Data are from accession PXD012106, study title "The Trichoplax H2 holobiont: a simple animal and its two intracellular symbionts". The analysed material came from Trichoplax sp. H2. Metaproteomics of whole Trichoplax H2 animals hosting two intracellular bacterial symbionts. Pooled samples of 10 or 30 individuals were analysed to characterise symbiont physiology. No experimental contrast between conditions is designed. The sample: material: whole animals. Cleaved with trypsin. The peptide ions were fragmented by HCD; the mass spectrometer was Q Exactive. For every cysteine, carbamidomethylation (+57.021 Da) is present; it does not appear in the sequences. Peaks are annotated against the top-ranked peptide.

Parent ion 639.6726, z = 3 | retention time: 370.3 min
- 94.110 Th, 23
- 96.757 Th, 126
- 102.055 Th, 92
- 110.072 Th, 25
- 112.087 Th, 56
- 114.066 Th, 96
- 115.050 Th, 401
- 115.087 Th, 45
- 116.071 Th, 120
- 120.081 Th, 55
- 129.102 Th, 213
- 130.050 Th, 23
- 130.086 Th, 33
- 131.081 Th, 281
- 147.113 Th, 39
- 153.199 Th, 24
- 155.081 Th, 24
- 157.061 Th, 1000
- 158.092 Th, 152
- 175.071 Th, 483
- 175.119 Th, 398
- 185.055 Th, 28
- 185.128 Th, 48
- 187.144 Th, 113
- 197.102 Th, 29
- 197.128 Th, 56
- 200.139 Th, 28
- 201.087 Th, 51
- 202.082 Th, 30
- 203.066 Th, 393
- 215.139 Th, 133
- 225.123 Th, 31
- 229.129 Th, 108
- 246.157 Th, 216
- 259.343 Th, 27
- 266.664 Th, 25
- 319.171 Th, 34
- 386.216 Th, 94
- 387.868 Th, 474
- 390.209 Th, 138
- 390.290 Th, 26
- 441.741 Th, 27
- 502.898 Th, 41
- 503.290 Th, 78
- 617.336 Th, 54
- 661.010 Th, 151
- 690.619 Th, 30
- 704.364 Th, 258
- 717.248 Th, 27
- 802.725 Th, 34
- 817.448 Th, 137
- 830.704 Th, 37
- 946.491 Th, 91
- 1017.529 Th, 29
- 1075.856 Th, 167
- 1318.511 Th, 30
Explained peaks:
ion	m/z
y3	319.171
y4	390.209
y5	503.290
y6	617.336
y7	704.364
y8	817.448
y9	946.491
y10	1017.529
b8-H2O 2+	441.741
a2	229.129
imm E	102.055
imm R-NH3	112.087
Sequence: QQKEATTLAEISNLAGRS
Reliability: highly likely, 90%
PTMs: none | Calculated mass: 1915.9963 Da | Mass error: -0.2 ppm | Bonds covered: 8 of 17 | From protein: Hcy-binding domain-containing protein (TRIADDRAFT_63716, B3RR62) | Precursor neutral mass: 1915.996 Da | Residues the ladder does not order: Q1-L8, G16-S18